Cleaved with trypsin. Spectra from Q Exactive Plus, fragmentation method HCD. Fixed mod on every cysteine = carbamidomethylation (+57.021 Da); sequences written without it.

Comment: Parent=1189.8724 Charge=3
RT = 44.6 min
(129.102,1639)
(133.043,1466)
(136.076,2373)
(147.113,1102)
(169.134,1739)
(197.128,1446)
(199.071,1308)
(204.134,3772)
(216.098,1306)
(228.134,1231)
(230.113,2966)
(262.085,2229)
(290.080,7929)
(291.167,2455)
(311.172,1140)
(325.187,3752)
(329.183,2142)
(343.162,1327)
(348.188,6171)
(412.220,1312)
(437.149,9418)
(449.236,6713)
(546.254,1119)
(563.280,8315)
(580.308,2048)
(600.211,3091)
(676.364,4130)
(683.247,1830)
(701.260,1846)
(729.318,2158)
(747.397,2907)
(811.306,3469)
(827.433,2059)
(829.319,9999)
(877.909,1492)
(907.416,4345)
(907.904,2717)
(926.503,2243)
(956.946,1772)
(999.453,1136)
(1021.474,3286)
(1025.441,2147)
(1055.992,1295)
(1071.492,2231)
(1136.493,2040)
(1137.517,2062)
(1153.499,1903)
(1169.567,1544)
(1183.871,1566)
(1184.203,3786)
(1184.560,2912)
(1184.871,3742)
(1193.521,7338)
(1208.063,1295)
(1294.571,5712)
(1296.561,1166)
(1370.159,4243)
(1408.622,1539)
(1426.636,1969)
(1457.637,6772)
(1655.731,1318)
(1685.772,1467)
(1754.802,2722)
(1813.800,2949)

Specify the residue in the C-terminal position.
Lysine, K.

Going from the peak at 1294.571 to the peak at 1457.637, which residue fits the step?
The peaks are 163.066 apart, matching tyrosine (Y) with residue mass 163.063.

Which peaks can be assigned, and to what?
y1 +K = 147.113, y2 +G = 204.134, y3 +S = 291.167, y4 +G = 348.188, y5 +T = 449.236, y6 +N = 563.280, y7 +L = 676.364, y8 +A = 747.397, y10 +NC = 1021.474, y11 +D = 1136.493, y12 +G = 1193.521, y13 +T = 1294.571, y14 +Y = 1457.637, y14++ = 729.318, y18 = 1813.800, y19++ +V = 956.946, y21++ +TQ = 1071.492, y24++ +SSV = 1208.063, y27++ +PVQ = 1370.159, b2 +CE = 290.080, b3 +F = 437.149, b4 +Y = 600.211, b5 +T = 701.260, b6 +Q = 829.319, b8 +PV = 1025.441, b9 +Q = 1153.499, b12 +SSV = 1426.636, b14 +TQ = 1655.731, b15 +V = 1754.802, y1-H2O = 129.102, y6-NH3 = 546.254, b5-H2O = 683.247, b6-H2O = 811.306, b12-H2O = 1408.622, a1 = 133.043, a2 = 262.085, p-H2O+++ = 1183.871, p-NH3+++ = 1184.203, int. PV-CO = 169.134, int. PV = 197.128, int. QS = 216.098, int. VQ = 228.134, int. TQ = 230.113, int. VTQ-H2O = 311.172, int. QPV = 325.187, int. VTQ = 329.183, int. VGAD = 343.162, int. PVQS = 412.220, imm Y = 136.076

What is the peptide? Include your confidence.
{"CEFYTQPVQSSVTQVGADIYTGDNCALNTGSGK": "very strong, 99%"}

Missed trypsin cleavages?
Zero missed sites.

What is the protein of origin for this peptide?
Discoidin-1 subunit A (dscA-1, P02886), residues 147 to 179 (shared; other genes: 2).

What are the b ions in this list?
b2, b3, b4, b5, b6, b8, b9, b12, b14 and b15.